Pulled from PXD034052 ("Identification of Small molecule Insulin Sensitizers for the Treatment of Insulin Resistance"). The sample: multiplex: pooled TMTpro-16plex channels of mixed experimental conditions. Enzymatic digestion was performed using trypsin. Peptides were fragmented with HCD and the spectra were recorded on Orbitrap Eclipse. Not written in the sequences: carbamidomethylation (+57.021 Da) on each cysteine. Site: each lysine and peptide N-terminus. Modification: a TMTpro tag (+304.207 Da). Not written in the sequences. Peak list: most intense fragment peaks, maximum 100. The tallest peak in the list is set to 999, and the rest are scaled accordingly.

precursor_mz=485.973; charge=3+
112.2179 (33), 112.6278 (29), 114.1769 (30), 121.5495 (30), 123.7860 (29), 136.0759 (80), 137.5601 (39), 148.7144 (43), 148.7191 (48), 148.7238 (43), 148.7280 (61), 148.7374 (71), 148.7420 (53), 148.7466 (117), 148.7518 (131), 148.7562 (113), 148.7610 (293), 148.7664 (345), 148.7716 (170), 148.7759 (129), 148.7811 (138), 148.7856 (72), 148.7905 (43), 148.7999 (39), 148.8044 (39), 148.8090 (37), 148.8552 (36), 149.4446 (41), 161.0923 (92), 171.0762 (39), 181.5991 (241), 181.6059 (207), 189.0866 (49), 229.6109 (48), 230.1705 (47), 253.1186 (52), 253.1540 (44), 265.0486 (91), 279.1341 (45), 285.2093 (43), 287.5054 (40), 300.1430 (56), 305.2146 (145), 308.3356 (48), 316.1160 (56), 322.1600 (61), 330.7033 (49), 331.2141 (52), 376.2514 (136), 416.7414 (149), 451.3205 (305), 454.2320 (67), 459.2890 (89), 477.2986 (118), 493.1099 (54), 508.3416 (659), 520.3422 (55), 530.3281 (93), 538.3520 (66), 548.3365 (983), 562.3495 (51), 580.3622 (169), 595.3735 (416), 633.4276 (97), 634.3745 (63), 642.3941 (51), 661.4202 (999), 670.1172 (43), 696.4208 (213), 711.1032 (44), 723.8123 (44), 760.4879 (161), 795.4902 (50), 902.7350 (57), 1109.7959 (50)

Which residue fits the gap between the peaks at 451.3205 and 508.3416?
Between the peaks lies a gap of 57.0211, matching glycine (G), for which the residue mass is 57.0215.

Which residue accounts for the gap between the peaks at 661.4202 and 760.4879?
The difference is 99.0677, which corresponds to valine (V), residue mass 99.0684.

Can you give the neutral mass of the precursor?
The neutral mass is 1454.897 Da, from (m/z − 1.00728) × 3.

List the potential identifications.
ATALVTSGK - firm

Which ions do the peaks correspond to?
161.0923 internal-TS-CO, 171.0762 internal-TS-H2O, 189.0866 internal-TS, 305.2146 whole tag, 376.2514 b1, 451.3205 y1, 459.2890 b2-H2O, 477.2986 b2, 508.3416 y2, 520.3422 a3, 530.3281 b3-H2O, 548.3365 b3, 595.3735 y3, 633.4276 a4, 661.4202 b4, 696.4208 y4, 760.4879 b5, 795.4902 y5